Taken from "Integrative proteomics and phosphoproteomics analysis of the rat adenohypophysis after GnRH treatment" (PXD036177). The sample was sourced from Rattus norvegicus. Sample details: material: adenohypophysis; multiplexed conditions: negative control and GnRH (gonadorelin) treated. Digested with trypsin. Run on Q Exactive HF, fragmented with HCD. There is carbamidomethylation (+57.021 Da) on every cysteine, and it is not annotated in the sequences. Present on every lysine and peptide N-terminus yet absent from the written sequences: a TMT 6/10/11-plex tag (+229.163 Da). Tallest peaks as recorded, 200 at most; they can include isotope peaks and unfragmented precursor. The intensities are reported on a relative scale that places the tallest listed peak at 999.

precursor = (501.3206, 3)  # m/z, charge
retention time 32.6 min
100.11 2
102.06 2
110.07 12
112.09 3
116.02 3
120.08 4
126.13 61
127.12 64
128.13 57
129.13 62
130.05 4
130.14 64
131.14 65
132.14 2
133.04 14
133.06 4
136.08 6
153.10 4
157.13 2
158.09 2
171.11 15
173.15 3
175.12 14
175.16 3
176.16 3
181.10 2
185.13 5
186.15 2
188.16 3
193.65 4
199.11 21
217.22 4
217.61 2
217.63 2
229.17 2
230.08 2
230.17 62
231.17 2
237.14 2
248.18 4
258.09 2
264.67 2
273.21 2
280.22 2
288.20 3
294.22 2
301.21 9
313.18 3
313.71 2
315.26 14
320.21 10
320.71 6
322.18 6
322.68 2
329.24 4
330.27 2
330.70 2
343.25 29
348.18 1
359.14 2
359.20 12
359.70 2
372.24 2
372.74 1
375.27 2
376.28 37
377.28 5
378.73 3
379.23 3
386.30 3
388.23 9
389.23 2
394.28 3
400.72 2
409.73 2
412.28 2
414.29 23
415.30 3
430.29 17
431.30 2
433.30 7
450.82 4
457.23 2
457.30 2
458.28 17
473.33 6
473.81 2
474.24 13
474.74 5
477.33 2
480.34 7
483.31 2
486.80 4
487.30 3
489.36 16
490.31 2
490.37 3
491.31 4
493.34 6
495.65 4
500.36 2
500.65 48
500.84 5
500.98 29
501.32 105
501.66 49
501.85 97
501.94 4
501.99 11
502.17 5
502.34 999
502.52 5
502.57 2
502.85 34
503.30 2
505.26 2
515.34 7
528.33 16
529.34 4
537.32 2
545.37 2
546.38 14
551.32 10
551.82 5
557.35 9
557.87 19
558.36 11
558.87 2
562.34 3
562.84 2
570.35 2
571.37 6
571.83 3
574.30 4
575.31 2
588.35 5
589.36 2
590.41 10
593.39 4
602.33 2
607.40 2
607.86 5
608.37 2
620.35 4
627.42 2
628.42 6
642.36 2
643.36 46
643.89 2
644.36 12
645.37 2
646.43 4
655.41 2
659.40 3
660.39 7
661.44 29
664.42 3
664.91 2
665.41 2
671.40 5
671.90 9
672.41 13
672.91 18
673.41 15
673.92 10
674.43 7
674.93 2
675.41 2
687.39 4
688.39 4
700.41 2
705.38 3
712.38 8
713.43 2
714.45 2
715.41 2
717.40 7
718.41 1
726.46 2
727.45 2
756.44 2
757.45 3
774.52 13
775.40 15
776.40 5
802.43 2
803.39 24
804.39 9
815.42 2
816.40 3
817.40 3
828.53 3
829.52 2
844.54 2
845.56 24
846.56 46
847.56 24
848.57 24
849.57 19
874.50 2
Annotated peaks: 501.32 is prec+++, 131.14 is tag reporter, 127.12 is tag reporter, 130.14 is tag reporter, 230.17 is whole tag, 129.13 is tag reporter, 126.13 is tag reporter, 128.13 is tag reporter, 501.66 is prec+++ iso1, 557.87 is b6++, 175.12 is y1, 501.99 is prec+++ iso2, 558.36 is b6++ iso1, 388.23 is y3, 495.65 is prec-NH3+++, 450.82 is b4++, 394.28 is b3++, 112.09 is imm(R-NH3), 664.42 is b8++, 158.09 is y1-NH3, 294.22 is b1++, 389.23 is y3 iso1, 231.17 is whole tag iso1, 655.41 is b8-H2O++, 607.40 is b7++, 132.14 is tag reporter iso1, 602.33 is y5, 715.41 is y6
Rank 1: KLSLVDVNR
Match probability: 85%
PTMs: only the fixed ones
Molecular formula: C61[13C]8H122N16[15N]2O18
Calculated monoisotopic mass: 1500.9394 Da
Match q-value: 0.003
From protein: SPRY domain-containing protein 4 (Spryd4, Q4FZT8)
Measured neutral mass: 1500.940 Da